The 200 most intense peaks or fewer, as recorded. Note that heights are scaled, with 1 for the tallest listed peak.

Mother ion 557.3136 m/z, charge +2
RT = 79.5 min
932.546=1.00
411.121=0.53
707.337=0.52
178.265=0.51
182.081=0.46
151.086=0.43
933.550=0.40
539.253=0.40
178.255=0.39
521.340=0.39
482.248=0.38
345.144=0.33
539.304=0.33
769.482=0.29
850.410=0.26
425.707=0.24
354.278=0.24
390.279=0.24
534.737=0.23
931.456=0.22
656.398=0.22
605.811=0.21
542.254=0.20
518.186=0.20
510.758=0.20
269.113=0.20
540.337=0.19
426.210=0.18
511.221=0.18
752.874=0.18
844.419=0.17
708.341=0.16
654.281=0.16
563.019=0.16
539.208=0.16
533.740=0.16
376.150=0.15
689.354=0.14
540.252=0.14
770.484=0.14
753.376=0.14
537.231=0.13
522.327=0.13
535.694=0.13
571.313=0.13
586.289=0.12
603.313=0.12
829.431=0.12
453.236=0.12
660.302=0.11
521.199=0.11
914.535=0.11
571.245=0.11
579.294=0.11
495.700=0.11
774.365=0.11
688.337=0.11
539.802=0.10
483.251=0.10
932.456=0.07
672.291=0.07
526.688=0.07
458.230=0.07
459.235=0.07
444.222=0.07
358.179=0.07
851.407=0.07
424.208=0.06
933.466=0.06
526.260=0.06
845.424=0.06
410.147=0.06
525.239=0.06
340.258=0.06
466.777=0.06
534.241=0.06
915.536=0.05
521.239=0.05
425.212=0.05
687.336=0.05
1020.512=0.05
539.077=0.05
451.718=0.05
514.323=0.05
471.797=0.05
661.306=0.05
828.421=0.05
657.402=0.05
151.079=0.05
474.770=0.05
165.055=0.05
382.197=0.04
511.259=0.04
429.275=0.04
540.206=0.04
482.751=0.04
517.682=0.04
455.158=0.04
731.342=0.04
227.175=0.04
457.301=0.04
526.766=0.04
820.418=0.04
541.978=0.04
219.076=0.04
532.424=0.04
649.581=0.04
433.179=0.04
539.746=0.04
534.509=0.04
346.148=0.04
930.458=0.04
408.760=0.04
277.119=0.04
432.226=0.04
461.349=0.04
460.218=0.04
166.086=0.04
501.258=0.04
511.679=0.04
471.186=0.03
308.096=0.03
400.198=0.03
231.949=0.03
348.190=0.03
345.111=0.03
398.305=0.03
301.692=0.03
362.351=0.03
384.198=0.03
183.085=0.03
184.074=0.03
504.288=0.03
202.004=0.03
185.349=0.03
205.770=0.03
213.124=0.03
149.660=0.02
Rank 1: LLLSTQLYY
Confidence: confident
Modifications: none
Theoretical neutral mass: 1112.6118 Da
Precursor mass error: +0.8 ppm
Explained intensity: 21%
Backbone bonds with an ion: 7 of 8
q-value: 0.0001
From protein: SID1 transmembrane family member 2 (SIDT2, Q8NBJ9)
Residues: 646-654
Identified fragments: [(182.081, "y1"), (183.085, "y1 isotope"), (227.175, "b2"), (340.258, "b3"), (345.144, "y2"), (346.148, "y2 isotope"), (458.230, "y3"), (586.289, "y4"), (656.398, "b6"), (657.402, "b6 isotope"), (687.336, "y5"), (769.482, "b7"), (770.484, "b7 isotope"), (774.365, "y6"), (914.535, "b8-H2O"), (915.536, "b8-H2O isotope"), (932.546, "b8"), (933.550, "b8 isotope")]

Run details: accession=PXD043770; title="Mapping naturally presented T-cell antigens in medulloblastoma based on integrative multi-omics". Organism(s): Homo sapiens. Sample details: material: brain tumor tissue; clinical group: medulloblastoma; extract: HLA class I immunoprecipitation (W6/32). Enzyme field: none; sample not digested. Data were collected with CID fragmentation on Orbitrap Fusion Lumos.